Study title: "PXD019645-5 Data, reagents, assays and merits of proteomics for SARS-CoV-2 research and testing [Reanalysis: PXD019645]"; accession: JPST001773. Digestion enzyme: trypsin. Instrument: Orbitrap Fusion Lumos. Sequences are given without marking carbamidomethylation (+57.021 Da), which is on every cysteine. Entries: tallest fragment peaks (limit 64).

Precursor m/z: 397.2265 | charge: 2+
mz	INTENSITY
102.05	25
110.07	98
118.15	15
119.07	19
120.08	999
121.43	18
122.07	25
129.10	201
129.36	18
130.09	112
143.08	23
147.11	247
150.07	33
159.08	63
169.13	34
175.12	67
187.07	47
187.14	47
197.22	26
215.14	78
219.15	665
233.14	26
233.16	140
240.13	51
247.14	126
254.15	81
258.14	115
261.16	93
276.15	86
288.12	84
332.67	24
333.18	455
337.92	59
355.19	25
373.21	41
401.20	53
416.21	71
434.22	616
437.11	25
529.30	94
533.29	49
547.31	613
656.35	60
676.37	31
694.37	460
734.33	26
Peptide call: VFLTGEK
How sure: very high, 99%
Modifications: none; Chemical formula: C37H60N8O11; Theoretical neutral mass: 792.4382 Da; Precursor error: +0.4 ppm; Explained intensity: 87%; Bond coverage: 6 of 6; Neutral mass: 792.438 Da; Order not fixed by the main ion series: none
Peak assignments: 147.11: y1, 276.15: y2, 333.18: y3, 434.22: y4, 547.31: y5, 694.37: y6, 247.14: b2, 129.10: y1-18, 130.09: y1-17, 258.14: y2-18, 416.21: y4-18, 529.30: y5-18, 676.37: y6-18, 219.15: a2, 159.08: internal TG, 187.07: internal GE, 187.14: internal LT-28, 215.14: internal LT, 233.16: internal FL-28, 261.16: internal FL, 288.12: internal TGE, 401.20: internal LTGE, 102.05: imm E, 120.08: imm F